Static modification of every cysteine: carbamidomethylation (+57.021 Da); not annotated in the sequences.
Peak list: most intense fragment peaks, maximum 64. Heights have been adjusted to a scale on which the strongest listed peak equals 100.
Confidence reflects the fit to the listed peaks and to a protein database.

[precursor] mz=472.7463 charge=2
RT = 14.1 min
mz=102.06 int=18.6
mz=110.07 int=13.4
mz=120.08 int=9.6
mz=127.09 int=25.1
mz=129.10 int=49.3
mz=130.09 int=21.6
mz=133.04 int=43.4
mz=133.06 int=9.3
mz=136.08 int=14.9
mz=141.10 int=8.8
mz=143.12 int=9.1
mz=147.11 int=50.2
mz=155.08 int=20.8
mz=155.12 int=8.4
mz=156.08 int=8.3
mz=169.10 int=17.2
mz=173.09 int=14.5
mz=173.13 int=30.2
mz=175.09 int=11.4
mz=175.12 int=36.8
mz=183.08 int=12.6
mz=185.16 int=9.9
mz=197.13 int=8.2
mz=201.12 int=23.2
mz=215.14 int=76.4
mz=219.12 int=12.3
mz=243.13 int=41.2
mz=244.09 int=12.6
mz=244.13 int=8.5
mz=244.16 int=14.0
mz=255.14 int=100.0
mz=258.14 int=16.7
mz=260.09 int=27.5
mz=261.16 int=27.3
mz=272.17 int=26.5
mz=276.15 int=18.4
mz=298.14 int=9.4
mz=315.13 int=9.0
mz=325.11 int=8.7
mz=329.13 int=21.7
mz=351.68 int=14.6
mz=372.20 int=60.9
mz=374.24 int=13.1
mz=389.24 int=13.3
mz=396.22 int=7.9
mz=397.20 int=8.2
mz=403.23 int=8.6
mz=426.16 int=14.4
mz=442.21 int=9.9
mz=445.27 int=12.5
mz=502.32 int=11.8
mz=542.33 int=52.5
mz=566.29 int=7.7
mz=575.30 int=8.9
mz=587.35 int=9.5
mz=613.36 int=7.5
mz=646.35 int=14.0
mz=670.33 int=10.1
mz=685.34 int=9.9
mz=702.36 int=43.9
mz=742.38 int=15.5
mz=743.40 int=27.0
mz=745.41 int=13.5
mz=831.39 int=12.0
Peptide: LECPAINK (confident, 99%)
Molecular formula: C40H69N11O13S
Calculated monoisotopic mass: 943.4797 Da
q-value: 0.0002
Measured neutral mass: 943.478 Da
Residues the ladder does not order: none
Fragment ions:
Imm-E 102.06
y1-H2O 129.10
y1-NH3 130.09
Imm-C(cam) 133.04
y1 147.11
a2 215.14
b2 243.13
y2 261.16
CPA internal 329.13
y6 2+ 351.68
y3 374.24
PAIN internal 396.22
CPAI internal 442.21
y4 445.27
y5 542.33
y6 702.36
y7 831.39

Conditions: Sample organism: Arabidopsis thaliana. Conditions of this sample: material: anthers; time: flower stage 12-15; genotype: wild type; extract: anti-FLAG immunoprecipitation. Protease for the digest: trypsin. Mass spectrometer LTQ, fragmentation HCD.